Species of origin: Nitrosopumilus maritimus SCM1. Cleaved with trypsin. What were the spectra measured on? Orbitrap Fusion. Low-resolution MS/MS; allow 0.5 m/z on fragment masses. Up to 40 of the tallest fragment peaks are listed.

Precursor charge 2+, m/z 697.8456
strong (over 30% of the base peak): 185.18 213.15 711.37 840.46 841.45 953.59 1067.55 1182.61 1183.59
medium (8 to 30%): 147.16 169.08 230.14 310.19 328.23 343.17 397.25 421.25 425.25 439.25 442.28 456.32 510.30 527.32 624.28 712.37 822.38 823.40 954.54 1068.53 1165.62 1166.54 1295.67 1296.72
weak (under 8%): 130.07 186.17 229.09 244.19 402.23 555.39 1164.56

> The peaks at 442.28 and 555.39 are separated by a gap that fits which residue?
A difference of 113.11 is observed; it matches leucine or isoleucine (L/I), residue mass 113.08.

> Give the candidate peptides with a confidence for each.
VLDNLESNAEYK
Est. probability: 0.99

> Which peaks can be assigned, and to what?
130.07 y1-NH3, 147.16 y1, 185.18 a2, 213.15 b2, 310.19 y2 or b3-H2O, 328.23 b3, 425.25 b4-NH3, 439.25 y3, 442.28 b4, 510.30 y4, 527.32 a5, 555.39 b5, 624.28 y5, 711.37 y6, 712.37 y6 isotope, 822.38 y7-H2O, 840.46 y7, 841.45 y7 isotope, 953.59 y8, 954.54 y8 isotope, 1067.55 y9, 1164.56 y10-H2O, 1165.62 y10-NH3, 1166.54 y10-NH3 isotope, 1182.61 y10, 1183.59 y10 isotope, 1295.67 y11, 1296.72 y11 isotope

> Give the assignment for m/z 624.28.
The m/z 624.28 peak is y5, meaning the last 5 residues (NAEYK), charge 1+.

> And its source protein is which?
Large ribosomal subunit protein uL22 (rpl22, A9A5J0), residues 93 to 104.

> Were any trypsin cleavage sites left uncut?
None.

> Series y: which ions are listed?
y1, y3, y4, y5, y6, y7, y8, y9, y10 and y11.